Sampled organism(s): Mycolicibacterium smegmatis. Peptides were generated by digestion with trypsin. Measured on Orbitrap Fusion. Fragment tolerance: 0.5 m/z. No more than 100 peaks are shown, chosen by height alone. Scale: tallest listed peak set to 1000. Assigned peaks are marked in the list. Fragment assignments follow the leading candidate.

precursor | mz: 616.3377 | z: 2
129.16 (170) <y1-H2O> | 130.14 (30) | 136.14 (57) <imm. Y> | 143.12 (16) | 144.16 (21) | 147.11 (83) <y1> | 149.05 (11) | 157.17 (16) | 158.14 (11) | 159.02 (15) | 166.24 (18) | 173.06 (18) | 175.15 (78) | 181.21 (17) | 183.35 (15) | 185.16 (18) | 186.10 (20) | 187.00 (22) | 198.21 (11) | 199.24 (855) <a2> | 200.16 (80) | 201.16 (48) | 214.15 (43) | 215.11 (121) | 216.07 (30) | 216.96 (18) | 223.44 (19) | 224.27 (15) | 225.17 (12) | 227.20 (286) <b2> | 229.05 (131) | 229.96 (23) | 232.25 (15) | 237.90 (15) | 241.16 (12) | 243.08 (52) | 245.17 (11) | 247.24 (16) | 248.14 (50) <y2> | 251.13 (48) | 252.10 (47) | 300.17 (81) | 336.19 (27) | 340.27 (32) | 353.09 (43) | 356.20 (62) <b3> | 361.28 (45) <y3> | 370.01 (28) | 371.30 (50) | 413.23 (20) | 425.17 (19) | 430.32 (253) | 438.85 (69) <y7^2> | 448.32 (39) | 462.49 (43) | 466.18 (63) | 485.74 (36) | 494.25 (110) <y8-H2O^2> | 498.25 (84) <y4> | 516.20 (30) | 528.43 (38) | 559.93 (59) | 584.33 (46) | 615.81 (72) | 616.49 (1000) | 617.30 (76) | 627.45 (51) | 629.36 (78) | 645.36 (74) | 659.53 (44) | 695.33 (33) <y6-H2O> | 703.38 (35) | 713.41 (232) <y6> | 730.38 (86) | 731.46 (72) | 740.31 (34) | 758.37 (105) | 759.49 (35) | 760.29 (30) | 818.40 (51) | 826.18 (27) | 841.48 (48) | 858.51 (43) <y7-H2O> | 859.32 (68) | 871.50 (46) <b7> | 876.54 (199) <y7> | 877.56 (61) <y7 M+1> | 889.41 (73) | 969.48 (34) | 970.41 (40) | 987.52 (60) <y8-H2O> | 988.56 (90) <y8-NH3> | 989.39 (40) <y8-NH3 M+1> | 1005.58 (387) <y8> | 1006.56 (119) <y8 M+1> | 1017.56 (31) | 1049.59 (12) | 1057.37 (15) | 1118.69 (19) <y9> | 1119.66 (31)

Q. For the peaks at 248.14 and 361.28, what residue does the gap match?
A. Here the gap is 113.14, a match for leucine or isoleucine (L/I) with its residue mass of 113.08.

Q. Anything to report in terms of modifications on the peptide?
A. The answer is no.

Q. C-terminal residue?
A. That is lysine (K).

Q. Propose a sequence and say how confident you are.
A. LIEYTNHLTK
Posterior probability: 99%
Close rivals: -

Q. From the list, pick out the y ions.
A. y1, y2, y3, y4, y6, y7, y8 and y9.

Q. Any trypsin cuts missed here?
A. None were missed.

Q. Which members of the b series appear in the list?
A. b2, b3 and b7.

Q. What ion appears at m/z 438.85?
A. m/z 438.85 = y7^2; the last 7 residues (YTNHLTK), charge 2+.